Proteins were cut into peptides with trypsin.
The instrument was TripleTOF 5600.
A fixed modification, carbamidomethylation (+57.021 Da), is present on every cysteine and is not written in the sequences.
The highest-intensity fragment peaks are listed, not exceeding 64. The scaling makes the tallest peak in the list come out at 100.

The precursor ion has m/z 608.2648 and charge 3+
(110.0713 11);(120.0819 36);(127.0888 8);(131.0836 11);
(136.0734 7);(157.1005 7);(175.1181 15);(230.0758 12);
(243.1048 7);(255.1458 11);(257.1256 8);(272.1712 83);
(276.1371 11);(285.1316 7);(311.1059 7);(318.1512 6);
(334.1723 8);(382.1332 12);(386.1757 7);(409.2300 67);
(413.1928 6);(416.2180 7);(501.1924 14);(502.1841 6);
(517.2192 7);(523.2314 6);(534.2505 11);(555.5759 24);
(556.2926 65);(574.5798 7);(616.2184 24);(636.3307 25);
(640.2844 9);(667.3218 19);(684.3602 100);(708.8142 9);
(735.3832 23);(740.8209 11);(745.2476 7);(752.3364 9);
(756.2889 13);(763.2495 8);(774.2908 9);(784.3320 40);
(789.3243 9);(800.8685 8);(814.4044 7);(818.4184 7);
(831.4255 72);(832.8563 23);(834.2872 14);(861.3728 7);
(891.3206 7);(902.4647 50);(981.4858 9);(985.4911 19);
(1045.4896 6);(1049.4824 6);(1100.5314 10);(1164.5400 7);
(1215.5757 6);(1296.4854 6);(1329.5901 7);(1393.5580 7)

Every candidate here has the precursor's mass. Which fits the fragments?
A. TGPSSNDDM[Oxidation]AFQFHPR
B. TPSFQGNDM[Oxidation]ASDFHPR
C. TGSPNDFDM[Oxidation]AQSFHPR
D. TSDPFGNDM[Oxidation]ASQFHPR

(A)

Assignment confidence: confident
Fragment ions: 110.0713: immonium H | 120.0819: immonium F | 131.0836: a2 | 175.1181: y1 | 230.0758: internal-ND | 255.1458: y2-17 | 272.1712: y2 | 334.1723: y5-17^2+ | 409.2300: y3 | 413.1928: internal-QFH | 416.2180: y6^2+ | 501.1924: internal-PSSND | 555.5759: y14^3+ | 556.2926: y4 | 574.5798: y15^3+ | 616.2184: internal-PSSNDD | 640.2844: y10^2+ | 667.3218: y5-17 | 684.3602: y5 | 708.8142: y12-64^2+ | 740.8209: y12^2+ | 752.3364: y13-64^2+ | 756.2889: b8-18 | 774.2908: b8 | 784.3320: y13^2+ | 814.4044: y6-17 | 831.4255: y6 | 832.8563: y14^2+ | 861.3728: y15^2+ | 902.4647: y7 | 1049.4824: y8 | 1100.5314: y9-64 | 1164.5400: y9 | 1329.5901: y11-64